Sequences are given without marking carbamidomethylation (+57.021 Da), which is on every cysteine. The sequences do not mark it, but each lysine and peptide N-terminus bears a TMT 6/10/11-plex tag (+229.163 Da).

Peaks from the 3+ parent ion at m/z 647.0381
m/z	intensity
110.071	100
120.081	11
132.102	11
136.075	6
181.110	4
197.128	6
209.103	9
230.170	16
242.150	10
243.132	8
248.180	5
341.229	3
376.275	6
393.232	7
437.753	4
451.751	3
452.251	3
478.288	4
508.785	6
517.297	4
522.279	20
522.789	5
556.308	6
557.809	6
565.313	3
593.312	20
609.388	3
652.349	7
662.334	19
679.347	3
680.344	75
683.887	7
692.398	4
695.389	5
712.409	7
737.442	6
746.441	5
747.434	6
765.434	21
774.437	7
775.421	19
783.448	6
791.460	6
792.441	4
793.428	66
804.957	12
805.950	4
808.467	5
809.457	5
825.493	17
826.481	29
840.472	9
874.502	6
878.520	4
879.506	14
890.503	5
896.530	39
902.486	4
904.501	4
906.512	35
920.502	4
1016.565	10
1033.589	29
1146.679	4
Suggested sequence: YEASLIHALRPAGAQL
Reliability: very high
Runners-up: none
Molecular formula: C85[13C]4H144N23[15N]O24
Calculated monoisotopic mass: 1938.0890 Da
Mass error: +1.8 ppm
Bond coverage: 13 of 15
Protein: Wnt inhibitory factor 1 (WIF1, Q9Y5W5)
Protein positions: 341-356
Measured neutral mass: 1938.092 Da
Interpreted peaks:
110.071 → imm(H)
132.102 → y1
136.075 → imm(Y)
181.110 → int HA-CO
209.103 → int HA
230.170 → tag ion
242.150 → y2-H2O
243.132 → y2-NH3
341.229 → int ALR
393.232 → b1
478.288 → int HALR
508.785 → y10-NH3^2+
517.297 → y10^2+
522.279 → b2
556.308 → y6
557.809 → b8^2+
565.313 → a3
593.312 → b3
652.349 → a4
662.334 → b4-H2O
680.344 → b4
683.887 → b10-NH3^2+
692.398 → b10^2+
695.389 → y7-NH3
712.409 → y7
765.434 → a5
775.421 → b5-H2O
793.428 → b5
804.957 → b13^2+
808.467 → y8-NH3
825.493 → y8
840.472 → b14^2+
878.520 → a6
879.506 → y9-NH3
896.530 → y9
904.501 → b15^2+
906.512 → b6
1016.565 → y10-NH3
1033.589 → y10
1146.679 → y11

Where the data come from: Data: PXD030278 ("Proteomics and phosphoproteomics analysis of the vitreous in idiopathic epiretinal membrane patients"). The sample was prepared from Homo sapiens. The proteins were cleaved with trypsin. These are HCD spectra acquired on Orbitrap Exploris 480.